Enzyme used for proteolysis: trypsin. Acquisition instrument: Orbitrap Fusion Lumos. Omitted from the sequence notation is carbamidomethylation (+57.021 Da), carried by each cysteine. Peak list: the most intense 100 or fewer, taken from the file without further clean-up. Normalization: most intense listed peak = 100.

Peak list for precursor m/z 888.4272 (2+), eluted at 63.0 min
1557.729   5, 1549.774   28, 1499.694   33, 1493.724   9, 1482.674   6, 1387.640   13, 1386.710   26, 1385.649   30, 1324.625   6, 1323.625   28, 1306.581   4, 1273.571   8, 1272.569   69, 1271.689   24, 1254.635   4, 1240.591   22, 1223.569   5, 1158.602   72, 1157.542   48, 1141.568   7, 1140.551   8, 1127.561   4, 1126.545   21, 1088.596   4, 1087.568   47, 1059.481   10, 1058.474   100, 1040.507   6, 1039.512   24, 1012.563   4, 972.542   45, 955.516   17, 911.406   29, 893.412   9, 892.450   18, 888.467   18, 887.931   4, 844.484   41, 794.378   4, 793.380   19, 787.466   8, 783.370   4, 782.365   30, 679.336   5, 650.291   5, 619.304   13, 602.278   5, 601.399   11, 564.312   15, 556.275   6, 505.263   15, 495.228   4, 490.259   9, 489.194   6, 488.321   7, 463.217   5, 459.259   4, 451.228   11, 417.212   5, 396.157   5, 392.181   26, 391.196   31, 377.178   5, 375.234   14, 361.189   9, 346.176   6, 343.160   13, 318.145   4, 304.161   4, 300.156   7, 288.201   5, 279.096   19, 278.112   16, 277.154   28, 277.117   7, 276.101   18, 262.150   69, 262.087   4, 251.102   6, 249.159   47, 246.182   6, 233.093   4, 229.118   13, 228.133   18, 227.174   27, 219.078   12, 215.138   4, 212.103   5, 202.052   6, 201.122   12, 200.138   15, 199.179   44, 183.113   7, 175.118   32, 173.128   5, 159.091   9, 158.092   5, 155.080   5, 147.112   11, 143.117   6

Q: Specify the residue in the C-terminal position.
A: R (arginine).

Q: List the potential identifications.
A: LYNLDVFEYELDSR
Chance of being right: 99%

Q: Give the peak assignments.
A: 175.118 = y(1) | 262.150 = y(2) | 377.178 = y(3) | 490.259 = y(4) | 782.365 = y(6) | 911.406 = y(7) | 1058.474 = y(8) | 1272.569 = y(10) | 1385.649 = y(11) | 1499.694 = y(12) | 277.154 = b(2) | 391.196 = b(3) | 619.304 = b(5) | 1157.542 = b(9) | 158.092 = y(1)-NH3 | 1482.674 = y(12)-NH3 | 602.278 = b(5)-NH3 | 249.159 = a(2) | 343.160 = int(NLD) | 783.370 = y(6) isotope | 1059.481 = y(8) isotope | 1273.571 = y(10) isotope
Looks chimeric with: LIYDLADQGGELLSLR (2+, m/z 888.48): 227.174 = b(2) | 288.201 = y(2) | 375.234 = y(3) | 505.263 = b(4) | 601.399 = y(5) | 787.466 = y(7) | 844.484 = y(8) | 972.542 = y(9) | 1087.568 = y(10) | 1158.602 = y(11) | 1271.689 = y(12) | 1386.710 = y(13) | 1549.774 = y(14)